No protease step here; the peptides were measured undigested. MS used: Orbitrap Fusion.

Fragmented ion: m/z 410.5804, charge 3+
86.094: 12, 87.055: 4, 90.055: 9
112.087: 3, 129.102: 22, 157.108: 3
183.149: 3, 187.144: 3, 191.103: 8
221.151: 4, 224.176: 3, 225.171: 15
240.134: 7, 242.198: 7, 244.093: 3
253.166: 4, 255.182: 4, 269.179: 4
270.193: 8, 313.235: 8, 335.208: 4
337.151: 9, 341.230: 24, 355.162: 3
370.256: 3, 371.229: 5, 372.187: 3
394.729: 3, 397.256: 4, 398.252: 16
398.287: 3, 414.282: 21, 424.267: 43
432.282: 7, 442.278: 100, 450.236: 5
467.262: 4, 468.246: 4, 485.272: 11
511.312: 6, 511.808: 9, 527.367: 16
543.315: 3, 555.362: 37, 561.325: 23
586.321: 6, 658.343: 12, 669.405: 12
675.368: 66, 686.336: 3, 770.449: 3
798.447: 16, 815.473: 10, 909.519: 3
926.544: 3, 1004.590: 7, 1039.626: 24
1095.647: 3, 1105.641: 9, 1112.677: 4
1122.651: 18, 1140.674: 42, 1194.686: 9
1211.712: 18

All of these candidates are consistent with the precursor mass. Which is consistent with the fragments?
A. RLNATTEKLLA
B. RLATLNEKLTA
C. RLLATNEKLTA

Choose B, RLATLNEKLTA. Looking at matched b and y ions, we get 3 for A, 16 for B and 13 for C.

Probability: 0.99
Matched peaks: 87.06: imm. N; 90.06: y1; 112.09: imm. R-NH3; 191.10: y2; 242.20: a2; 244.09: int. NE; 253.17: b2-NH3; 269.18: b5-H2O++; 270.19: b2; 313.24: a3; 335.21: b6++; 341.23: b3; 371.23: int. EKL; 372.19: int. NEK; 394.73: y7++; 414.28: a4; 424.27: b4-H2O; 432.28: y4; 442.28: b4; 485.27: int. LNEK; 511.31: b9-H2O++; 511.81: b9-NH3++; 527.37: a5; 543.32: y5-H2O; 555.36: b5; 561.33: y5; 658.34: y6-NH3; 669.41: b6; 675.37: y6; 770.45: a7; 798.45: b7; 909.52: b8-NH3; 926.54: b8; 1039.63: b9; 1112.68: a10; 1140.67: b10